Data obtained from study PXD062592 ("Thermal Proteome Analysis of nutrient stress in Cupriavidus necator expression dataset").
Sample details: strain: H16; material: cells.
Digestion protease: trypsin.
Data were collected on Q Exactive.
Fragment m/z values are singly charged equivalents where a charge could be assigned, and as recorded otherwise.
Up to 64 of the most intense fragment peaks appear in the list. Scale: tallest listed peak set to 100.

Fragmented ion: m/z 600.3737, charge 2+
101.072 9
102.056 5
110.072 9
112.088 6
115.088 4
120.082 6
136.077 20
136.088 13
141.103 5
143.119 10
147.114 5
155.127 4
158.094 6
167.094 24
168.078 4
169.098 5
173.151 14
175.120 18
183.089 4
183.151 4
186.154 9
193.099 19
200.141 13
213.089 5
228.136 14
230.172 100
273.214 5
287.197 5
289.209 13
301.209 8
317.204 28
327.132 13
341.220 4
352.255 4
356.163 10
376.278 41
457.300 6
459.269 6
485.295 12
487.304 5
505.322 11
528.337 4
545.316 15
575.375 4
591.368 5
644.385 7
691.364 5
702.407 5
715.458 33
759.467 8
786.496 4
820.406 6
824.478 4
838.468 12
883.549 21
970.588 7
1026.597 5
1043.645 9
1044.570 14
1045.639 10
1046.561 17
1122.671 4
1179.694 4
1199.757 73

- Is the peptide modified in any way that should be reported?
  Yes, it has a TMT 6/10/11-plex tag on the N-terminus and a TMT 6/10/11-plex tag on K7.

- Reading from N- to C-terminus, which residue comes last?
  The residue is lysine (K).

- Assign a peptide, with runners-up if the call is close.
  [+229.1629]-SPAPIEK[+229.1629]
Posterior probability: 0.95

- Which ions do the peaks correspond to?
  intact tag: 230.172
y1+: 376.278
y4+: 715.458
b1+: 317.204
y6+: 883.549
a1+: 289.209
b3+: 485.295
y2+: 505.322
a3+: 457.300
precursor-H2O++: 591.368
imm E: 102.056
y5+: 786.496
b6+: 824.478

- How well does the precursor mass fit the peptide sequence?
  By calculation the m/z is 600.3736, which means an error of +0.1 ppm.

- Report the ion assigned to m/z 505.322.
  m/z 505.322 = y2+; the last 2 residues (EK), charge 1+.